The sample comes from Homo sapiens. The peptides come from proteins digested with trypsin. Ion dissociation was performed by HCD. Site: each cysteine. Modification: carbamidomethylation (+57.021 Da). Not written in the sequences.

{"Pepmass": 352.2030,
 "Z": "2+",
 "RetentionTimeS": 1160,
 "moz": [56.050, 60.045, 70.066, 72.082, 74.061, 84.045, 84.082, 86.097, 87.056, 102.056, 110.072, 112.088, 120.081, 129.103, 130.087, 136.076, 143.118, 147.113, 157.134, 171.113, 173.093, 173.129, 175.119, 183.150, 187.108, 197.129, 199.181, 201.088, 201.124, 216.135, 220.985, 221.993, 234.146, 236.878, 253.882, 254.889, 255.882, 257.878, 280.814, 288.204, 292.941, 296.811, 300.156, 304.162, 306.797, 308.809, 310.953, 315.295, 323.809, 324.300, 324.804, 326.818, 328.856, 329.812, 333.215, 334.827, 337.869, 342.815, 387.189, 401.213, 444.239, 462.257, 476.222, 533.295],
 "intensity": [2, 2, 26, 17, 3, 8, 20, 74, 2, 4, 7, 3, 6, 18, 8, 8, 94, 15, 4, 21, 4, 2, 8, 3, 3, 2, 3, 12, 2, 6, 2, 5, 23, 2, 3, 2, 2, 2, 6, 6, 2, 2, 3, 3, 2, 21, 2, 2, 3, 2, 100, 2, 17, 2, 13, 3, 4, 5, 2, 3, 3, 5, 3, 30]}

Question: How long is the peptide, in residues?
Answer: It has 7 residues.

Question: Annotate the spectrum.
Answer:
60.05 Imm-S
72.08 Imm-V
84.05 Imm-E-H2O
84.08 Imm-K-NH3
86.10 Imm-L/I
102.06 Imm-E
129.10 y1-H2O
130.09 y1-NH3
143.12 a2
147.11 y1
171.11 b2
173.09 internal AE-CO
187.11 internal VS
201.09 internal AE
216.14 y2-H2O
234.15 y2
300.16 internal AEV
333.22 y3
387.19 internal AEVS
462.26 y4
533.30 y5

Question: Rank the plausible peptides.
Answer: GLAEVSK
P(correct): 0.98

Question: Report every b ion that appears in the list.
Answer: b2.

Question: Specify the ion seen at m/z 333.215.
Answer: Identity of m/z 333.215: y3 - the last 3 residues (VSK), charge 1+.